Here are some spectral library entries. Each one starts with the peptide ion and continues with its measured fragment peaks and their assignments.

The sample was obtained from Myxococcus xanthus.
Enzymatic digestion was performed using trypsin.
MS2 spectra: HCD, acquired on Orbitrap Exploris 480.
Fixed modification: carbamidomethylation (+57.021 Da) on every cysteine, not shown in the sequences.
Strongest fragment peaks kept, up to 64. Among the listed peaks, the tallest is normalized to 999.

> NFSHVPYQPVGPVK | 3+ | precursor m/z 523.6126
- 254.1496: 67 int PVG
- 262.1191: 47 b2
- 272.1752: 42
- 278.1490: 35
- 298.6915: 232 y6++
- 299.1977: 61
- 310.1582: 45
- 324.1663: 158 int SHV
- 333.1538: 38 b6-NH3++
- 341.6693: 37 b6++
- 343.2353: 87 y3
- 353.7150: 40
- 372.1648: 39 int FSH
- 381.2240: 98
- 389.1813: 57 int PYQ
- 392.1740: 41
- 400.2556: 362 y4
- 409.2031: 96
- 422.2785: 46
- 431.7126: 46
- 450.2718: 73 int PVGPV
- 468.2007: 33 b4-H2O
- 471.2303: 38
- 481.2201: 43
- 484.2666: 55 y9-NH3++
- 486.2066: 132 b4
- 487.2162: 39
- 489.9287: 87
- 499.3236: 111 y5
- 509.3134: 33
- 514.7623: 33
- 517.2821: 49
- 526.2373: 39
- 551.2235: 57
- 555.3260: 42
- 557.2838: 97 a5
- 568.2491: 72 b5-NH3
- 578.3672: 32
- 585.2781: 356 b5
- 596.3767: 999 y6
- 598.3954: 57
- 642.3328: 68
- 664.3314: 32
- 682.3283: 46 b6
- 684.3535: 137
- 685.8614: 360
- 691.3481: 42
- 702.3370: 41
- 703.3282: 96
- 707.4106: 154 y7-NH3
- 749.3956: 48
- 753.3818: 42
- 771.3799: 86
- 797.4421: 38
- 803.4225: 60
- 804.4155: 33
- 817.4053: 37
- 828.3726: 35 b7-NH3
- 845.3897: 168 b7
- 862.4496: 39
- 932.5157: 46
- 967.5219: 42 y9-NH3
- 973.4511: 39 b8
- 984.5526: 116 y9
Chance of being right: 99%

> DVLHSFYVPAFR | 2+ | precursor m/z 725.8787
- 251.1497: 135 int LH
- 269.1248: 44
- 272.1758: 123
- 287.1481: 42
- 295.1390: 40
- 300.1704: 156
- 310.2111: 39
- 311.1702: 38
- 313.1485: 56
- 315.1432: 68
- 326.1450: 45
- 330.1309: 61
- 344.1581: 51
- 383.2083: 78
- 398.1826: 116
- 399.1714: 44
- 411.1996: 93
- 412.2138: 45
- 416.1917: 187
- 428.2289: 91
- 437.2512: 135 a4
- 454.2113: 47
- 465.2462: 213 b4
- 473.2532: 55 y4-NH3
- 482.2022: 107
- 490.2776: 292 y4
- 494.2393: 42
- 496.2944: 81
- 499.2325: 88
- 511.2699: 54
- 524.2825: 40 a5
- 530.2389: 42
- 552.2772: 138 b5
- 553.2817: 244 y9-H2O++
- 562.2877: 513 y9++
- 589.3470: 94 y5
- 594.2990: 42
- 595.2839: 57
- 609.8286: 75 y10-H2O++
- 612.3178: 85
- 613.2717: 65
- 618.8306: 141 y10++
- 632.2800: 50
- 668.3600: 46 y11++
- 681.3344: 88 b6-H2O
- 691.3329: 47
- 699.3419: 43 b6
- 707.3936: 77
- 708.3746: 108
- 709.3282: 70
- 716.8716: 168 precursor-H2O++
- 752.4096: 249 y6
- 862.4096: 71 b7
- 870.9169: 39
- 894.4410: 38
- 899.4779: 424 y7
- 961.4820: 72 b8
- 968.4938: 39 y8-H2O
- 986.5085: 999 y8
- 1007.5156: 40
- 1024.4545: 45
- 1123.5657: 286 y9
- 1153.4998: 44
- 1236.6567: 48 y10
Chance of being right: 98%

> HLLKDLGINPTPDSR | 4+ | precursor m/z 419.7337
- 251.0702: 42
- 251.1504: 189 b2
- 260.1989: 50
- 261.1250: 88
- 261.1601: 131
- 262.1194: 52
- 262.1516: 903 y2
- 270.1808: 98
- 285.1527: 41
- 295.1743: 41 b5-H2O++
- 304.1833: 59 b5++
- 306.1490: 231
- 310.1564: 52
- 315.1892: 39
- 316.1663: 83
- 324.1322: 72
- 326.2109: 86
- 346.2242: 48 b3-H2O
- 354.7242: 48
- 360.7253: 43 b6++
- 363.7172: 256
- 364.2233: 135
- 376.2780: 44
- 377.1794: 60 y3
- 380.5582: 65
- 380.8949: 72
- 385.2577: 62
- 386.2317: 375
- 389.2300: 55 b7++
- 401.2315: 48
- 402.2126: 100
- 403.1999: 52
- 410.2361: 211
- 415.2318: 72 precursor-H2O++++
- 415.4812: 56 precursor-NH3++++
- 431.7805: 217
- 445.7779: 88 b8++
- 446.2726: 69
- 451.3061: 51
- 457.2027: 77 y4-NH3
- 470.3086: 248
- 474.2309: 999 y4
- 478.2773: 45
- 480.2869: 170
- 485.2819: 54
- 488.7994: 49
- 494.2858: 156 b9-NH3++
- 502.7991: 284 b9++
- 513.3525: 146
- 514.3561: 261
- 532.3246: 355
- 569.3817: 68
- 589.3491: 44 b5-H2O
- 629.3768: 369
- 654.3244: 42 y6-H2O
- 668.4495: 89
- 679.3914: 529
- 680.3956: 554
- 726.4299: 43
- 754.4501: 57
- 777.4600: 43 b7
- 787.4454: 47
- 788.4407: 58
- 874.4903: 64
Chance of being right: 99%

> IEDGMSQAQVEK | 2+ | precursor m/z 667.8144
- 258.1450: 95 y2-H2O
- 274.1862: 43
- 276.1545: 120 y2
- 281.1486: 44
- 302.0986: 43 int EDG
- 304.0962: 45 int DGM
- 315.1660: 124
- 316.1680: 172
- 333.1773: 175
- 334.1801: 178
- 339.1307: 70
- 341.0176: 69
- 355.0707: 63
- 358.1621: 121 b3
- 359.0282: 104
- 375.2244: 116 y3
- 385.2541: 42
- 386.2584: 45
- 415.1862: 84 b4
- 429.0883: 56
- 432.2488: 65
- 433.1374: 42 int EDGM
- 433.2494: 115
- 436.2278: 38
- 463.2204: 38
- 464.2223: 71
- 470.2253: 123
- 486.2612: 41 y4-NH3
- 503.2901: 100 y4
- 520.2788: 51
- 539.2525: 36
- 560.2817: 59
- 567.2604: 74
- 574.3191: 199 y5
- 590.2261: 42
- 635.3057: 40
- 635.8112: 51
- 649.3390: 146
- 650.3153: 86
- 658.8063: 52 precursor-H2O++
- 659.3237: 68
- 685.3517: 40 y6-NH3
- 702.3825: 103 y6
- 703.3747: 49
- 718.2870: 41
- 746.3704: 38
- 789.4094: 566 y7
- 817.3557: 49
- 833.3920: 82
- 856.4819: 38
- 875.4407: 36
- 885.8557: 127
- 920.4470: 137 y8
- 939.4405: 40
- 962.4402: 50
- 977.4713: 307 y9
- 996.4563: 36
- 1074.4968: 41 y10-H2O
- 1075.4749: 52 y10-NH3
- 1092.4988: 999 y10
- 1120.5173: 43
- 1203.5439: 85 y11-H2O
- 1204.5309: 46 y11-NH3
- 1221.5382: 302 y11
Chance of being right: 99%

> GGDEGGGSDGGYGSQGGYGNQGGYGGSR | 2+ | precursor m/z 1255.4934
- 262.1514: 171 y2
- 319.1712: 230 y3
- 376.1942: 740 y4
- 539.2606: 241 y5
- 581.1978: 67
- 596.2830: 243 y6
- 599.2061: 118 b8-H2O
- 617.2160: 65 b8
- 651.2408: 68
- 653.2999: 803 y7
- 696.2216: 76
- 714.2284: 85 b9-H2O
- 732.2417: 225 b9
- 771.2517: 71 b10-H2O
- 781.3602: 424 y8
- 828.2807: 104 b11-H2O
- 846.2739: 85 b11
- 895.3950: 219 y9
- 928.4755: 96
- 952.4236: 759 y10
- 973.3423: 98
- 981.3627: 90
- 991.3400: 239 b12-H2O
- 1009.3472: 175 b12
- 1019.4170: 97 y22++
- 1047.9330: 80 y23++
- 1048.4080: 143
- 1067.9341: 83 y24-NH3++
- 1076.4458: 138 y24++
- 1115.4862: 275 y11
- 1135.3970: 111 b14-H2O
- 1153.4015: 86 b14
- 1154.4236: 64
- 1172.5010: 317 y12
- 1212.4939: 59 y13-NH3
- 1229.5277: 999 y13
- 1237.4784: 100
- 1237.9832: 215
- 1246.4806: 312 precursor-H2O++
- 1246.9896: 542 precursor-NH3++
- 1263.4618: 70 b15-H2O
- 1264.4612: 81 b15-H2O 13C
- 1281.4698: 169 b15
- 1338.5027: 63 b16
- 1339.5001: 89 b16 13C
- 1340.5566: 105 y14-NH3
- 1357.5875: 402 y14
- 1359.5780: 74
- 1444.6219: 307 y15
- 1484.6239: 169 y16-NH3
- 1485.6049: 62
- 1501.6400: 955 y16
- 1558.5492: 84 b18
- 1664.7085: 173 y17
- 1721.7444: 222 y18
- 1722.7224: 115
- 1778.7427: 357 y19
- 1840.6851: 73 b21-NH3
- 1857.7106: 102 b21
- 1893.7676: 242 y20
- 1980.7957: 64 y21
- 1981.8168: 90
- 2095.8391: 69
- 2134.8003: 62 b24
Chance of being right: 99%